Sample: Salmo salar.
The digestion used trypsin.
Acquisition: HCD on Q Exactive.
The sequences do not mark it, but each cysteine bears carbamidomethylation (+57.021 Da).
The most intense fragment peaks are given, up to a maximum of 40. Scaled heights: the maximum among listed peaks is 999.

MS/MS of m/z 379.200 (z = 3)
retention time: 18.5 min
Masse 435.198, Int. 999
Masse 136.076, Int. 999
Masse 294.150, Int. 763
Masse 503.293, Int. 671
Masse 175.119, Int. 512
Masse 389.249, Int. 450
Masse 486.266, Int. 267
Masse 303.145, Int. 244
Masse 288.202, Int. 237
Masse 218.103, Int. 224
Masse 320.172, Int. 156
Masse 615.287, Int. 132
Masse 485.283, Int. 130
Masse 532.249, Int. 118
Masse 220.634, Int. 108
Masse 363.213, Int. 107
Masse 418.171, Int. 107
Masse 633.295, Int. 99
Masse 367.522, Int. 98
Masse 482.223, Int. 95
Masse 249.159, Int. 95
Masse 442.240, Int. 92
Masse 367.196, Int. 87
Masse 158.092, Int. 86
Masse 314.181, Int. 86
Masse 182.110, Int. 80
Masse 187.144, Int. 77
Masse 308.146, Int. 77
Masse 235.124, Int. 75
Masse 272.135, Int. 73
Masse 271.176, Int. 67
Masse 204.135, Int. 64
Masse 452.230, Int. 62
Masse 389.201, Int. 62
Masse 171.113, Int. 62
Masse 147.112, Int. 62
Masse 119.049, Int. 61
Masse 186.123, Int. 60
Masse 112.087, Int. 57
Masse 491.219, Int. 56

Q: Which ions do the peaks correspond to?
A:
- y(1), 175.119
- y(2), 288.202
- y(3), 389.249
- y(4), 503.293
- b(2), 320.172
- b(3), 435.198
- b(3) 2+, 218.103
- b(4), 532.249
- b(5), 633.295
- y(1)-NH3, 158.092
- y(2)-NH3, 271.176
- y(3)-H2O 2+, 186.123
- y(4)-H2O, 485.283
- y(4)-NH3, 486.266
- b(2)-NH3, 303.145
- b(3)-NH3, 418.171
- b(5)-H2O, 615.287
- b(5)-H2O 2+, 308.146
- int(RD), 272.135
- immonium R-NH3, 112.087
- immonium Y, 136.076

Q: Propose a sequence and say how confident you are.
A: YRDPTNTLR
Conf.: high

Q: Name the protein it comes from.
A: Fibronectin (LOC106593628, A0ABM3D587), residues 2467 to 2475; it is shared, with other genes numbering 2.

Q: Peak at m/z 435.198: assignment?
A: The signal at m/z 435.198 corresponds to b(3), namely the first 3 residues (YRD), charge 1+.

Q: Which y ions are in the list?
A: y1, y2, y3 and y4.

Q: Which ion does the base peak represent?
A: At m/z 435.198: b(3), corresponding to the first 3 residues (YRD), charge 1+.